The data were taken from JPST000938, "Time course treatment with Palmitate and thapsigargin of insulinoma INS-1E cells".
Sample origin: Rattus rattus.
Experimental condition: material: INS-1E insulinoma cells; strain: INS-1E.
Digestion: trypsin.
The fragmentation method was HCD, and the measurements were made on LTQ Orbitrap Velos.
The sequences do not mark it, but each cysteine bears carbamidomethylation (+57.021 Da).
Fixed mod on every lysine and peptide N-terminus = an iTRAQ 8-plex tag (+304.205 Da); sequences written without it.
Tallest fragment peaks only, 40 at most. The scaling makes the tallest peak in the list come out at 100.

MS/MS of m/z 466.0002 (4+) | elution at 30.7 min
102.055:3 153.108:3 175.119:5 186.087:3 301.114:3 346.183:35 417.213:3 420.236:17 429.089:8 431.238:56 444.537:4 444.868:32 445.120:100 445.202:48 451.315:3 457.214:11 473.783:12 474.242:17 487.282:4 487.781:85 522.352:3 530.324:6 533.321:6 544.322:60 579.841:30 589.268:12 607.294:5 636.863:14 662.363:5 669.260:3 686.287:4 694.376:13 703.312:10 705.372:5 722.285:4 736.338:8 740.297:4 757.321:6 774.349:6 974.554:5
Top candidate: N[Deamidated]GRVEIIANDQGNR, 99%
Calculated mass: 1859.9756 Da
Explained intensity: 60%
Backbone bonds with an ion: 9 of 13
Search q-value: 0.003
Source protein: Endoplasmic reticulum chaperone BiP (Hspa5, P06761)
Position in protein: 47-60
Neutral mass: 1859.972 Da
Residues whose order the peaks leave open: G2-E5, G12-N13
Peaks accounted for: 487.781 [b6^2+]; 544.322 [b7^2+]; 431.238 [b5^2+]; 346.183 [y3]; 579.841 [b8^2+]; 420.236 [b1]; 474.242 [y4]; 636.863 [b9^2+]; 694.376 [b10^2+]; 589.268 [y5]; 457.214 [y4-17]; 703.312 [y6]; 757.321 [y7-17]; 774.349 [y7]; 175.119 [y1]; 974.554 [b6]; 686.287 [y6-17]; 102.055 [E immonium]; 186.087 [int(AN)]; 301.114 [int(AND)]